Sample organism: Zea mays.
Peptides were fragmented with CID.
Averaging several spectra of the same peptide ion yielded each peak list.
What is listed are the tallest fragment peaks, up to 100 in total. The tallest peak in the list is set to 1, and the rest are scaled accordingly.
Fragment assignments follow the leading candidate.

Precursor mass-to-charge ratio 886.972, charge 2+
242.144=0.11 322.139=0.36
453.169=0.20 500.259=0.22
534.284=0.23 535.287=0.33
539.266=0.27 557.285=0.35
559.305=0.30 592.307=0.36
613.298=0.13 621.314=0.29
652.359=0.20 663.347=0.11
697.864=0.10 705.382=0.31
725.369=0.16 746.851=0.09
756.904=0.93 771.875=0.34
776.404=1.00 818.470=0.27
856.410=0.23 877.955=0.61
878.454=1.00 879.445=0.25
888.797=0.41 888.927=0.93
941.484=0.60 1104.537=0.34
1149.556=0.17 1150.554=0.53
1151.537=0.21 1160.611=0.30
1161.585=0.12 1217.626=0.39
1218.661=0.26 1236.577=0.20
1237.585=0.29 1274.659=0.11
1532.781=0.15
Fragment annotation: 535.29 (y5); 592.31 (y6); 705.38 (y7); 818.47 (y8); 1160.61 (y12); 1217.63 (y13); 242.14 (b2); 613.30 (b6); 856.41 (b9); 539.27 (b5-NH3); 877.96 (precursor-H2O++); 878.45 (precursor-NH3++)
Hits: {"QIAGWGADGVIIGSAVMK": "90%"}
Elemental formula: C79H129N21O23S
Calculated mass: 1771.9291 Da
Share of listed intensity explained: 31%